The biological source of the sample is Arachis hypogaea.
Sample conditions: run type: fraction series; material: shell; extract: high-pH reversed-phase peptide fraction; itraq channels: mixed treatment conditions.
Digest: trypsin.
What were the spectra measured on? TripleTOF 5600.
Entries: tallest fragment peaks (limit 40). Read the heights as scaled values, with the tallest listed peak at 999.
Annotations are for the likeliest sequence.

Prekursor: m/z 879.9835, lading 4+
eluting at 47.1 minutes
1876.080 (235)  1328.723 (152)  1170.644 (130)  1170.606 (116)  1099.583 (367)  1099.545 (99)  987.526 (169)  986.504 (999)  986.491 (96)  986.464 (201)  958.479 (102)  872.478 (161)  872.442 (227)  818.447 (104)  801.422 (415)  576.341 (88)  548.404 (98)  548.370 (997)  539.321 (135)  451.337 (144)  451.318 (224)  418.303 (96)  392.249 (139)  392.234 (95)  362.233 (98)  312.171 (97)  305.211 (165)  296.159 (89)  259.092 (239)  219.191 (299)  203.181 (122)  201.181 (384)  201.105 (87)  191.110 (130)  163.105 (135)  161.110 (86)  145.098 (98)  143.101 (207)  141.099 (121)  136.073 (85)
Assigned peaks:
- 136.073: imm(Y)
- 392.249: b1
- 451.318: y1
- 539.321: b2
- 548.370: y2
- 801.422: b4
- 872.442: b5
- 986.491: b6
- 1099.583: b7
- 1170.606: b8
- 1876.080: y10
Top hit: (+304.21)-SFFDANLALTEQPPK(+304.21)FEFYDPK(+304.21) (0.90)
Modified residues: an iTRAQ 8-plex tag on the N-terminus, an iTRAQ 8-plex tag on K15 and an iTRAQ 8-plex tag on K22 | Elemental formula: C145[13C]21H246N35[15N]3O45 | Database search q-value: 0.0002 | From protein: Glucose-1-phosphate adenylyltransferase (Ahy_A07g034486, A0A445CBZ6) | Location: 355-376 | Taxon: Arachis hypogaea | Order not shown by the fragments: F3-D4, L9-Q12, P13-D20